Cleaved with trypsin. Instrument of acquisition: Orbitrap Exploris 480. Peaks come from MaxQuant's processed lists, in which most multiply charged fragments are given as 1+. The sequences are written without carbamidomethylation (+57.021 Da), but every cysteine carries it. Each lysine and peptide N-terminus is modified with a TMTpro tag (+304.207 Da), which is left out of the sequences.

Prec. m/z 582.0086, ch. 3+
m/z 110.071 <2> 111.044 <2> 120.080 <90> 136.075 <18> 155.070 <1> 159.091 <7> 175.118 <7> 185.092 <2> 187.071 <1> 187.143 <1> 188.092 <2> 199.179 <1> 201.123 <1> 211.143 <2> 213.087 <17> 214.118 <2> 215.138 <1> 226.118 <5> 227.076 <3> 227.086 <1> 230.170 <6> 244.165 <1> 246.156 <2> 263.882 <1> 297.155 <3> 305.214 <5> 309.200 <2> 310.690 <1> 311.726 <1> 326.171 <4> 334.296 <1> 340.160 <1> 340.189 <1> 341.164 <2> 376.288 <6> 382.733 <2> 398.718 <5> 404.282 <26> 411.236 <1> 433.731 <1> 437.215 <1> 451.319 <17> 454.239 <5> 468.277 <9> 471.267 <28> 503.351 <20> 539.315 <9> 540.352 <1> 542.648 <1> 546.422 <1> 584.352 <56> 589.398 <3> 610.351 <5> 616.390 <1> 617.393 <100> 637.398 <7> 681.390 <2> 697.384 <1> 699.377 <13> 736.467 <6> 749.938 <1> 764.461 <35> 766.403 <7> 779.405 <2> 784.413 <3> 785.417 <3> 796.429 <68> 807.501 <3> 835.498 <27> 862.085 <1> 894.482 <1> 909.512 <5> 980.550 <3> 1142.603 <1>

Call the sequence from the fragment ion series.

Given a precursor m/z of 582.0086 and a charge of 3+, the neutral mass equals 1743.004 Da.

Take water plus a proton (19.018) as the start and read the y series from the C-terminus:
y1 175.118: +156.100 = R
y2 246.156: +71.038 = A
y4 471.267: +225.111 = a mass that would fit P + Q
y5 584.352: +113.085 = L/I
y6 699.377: +115.025 = D
y7 796.429: +97.052 = P
y8 909.512: +113.083 = L/I
y9 980.550: +71.038 = A
MH+ minus the last y ion: 763.46 = unidentified residues

b ladder, read from the N-terminal end, beginning with a proton (1.007):
b1 404.282: +403.275 = V with the terminal +304.21
b2 503.351: +99.069 = V
b3 617.393: +114.042 = N
b4 764.461: +147.068 = F
b5 835.498: +71.037 = A

What the steps support is VVNFALPDL<gap 225.111>AR; they leave the rest open. Leu and Ile weigh the same, so both are written L.

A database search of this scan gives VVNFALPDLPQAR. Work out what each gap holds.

PQ accounts for the 225.111 gap (calc. 225.111).
Calculated mass 1743.000 Da; observed 1743.004 Da.

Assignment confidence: firm
Assigned peaks:
617.393 → b3
120.080 → immonium F
796.429 → y7
584.352 → y5
764.461 → b4
471.267 → y4
835.498 → b5
404.282 → b1
503.351 → b2
213.087 → internal-PD
699.377 → y6
175.118 → y1
736.467 → a4
376.288 → a1
909.512 → y8
398.718 → y7++
454.239 → y4-NH3
226.118 → internal-PQ
305.214 → cleaved tag
326.171 → internal-LPD
297.155 → internal-PQA
589.398 → a3
807.501 → a5
980.550 → y9
185.092 → internal-PD-CO
246.156 → y2
779.405 → y7-NH3
211.143 → internal-LP
214.118 → internal-VN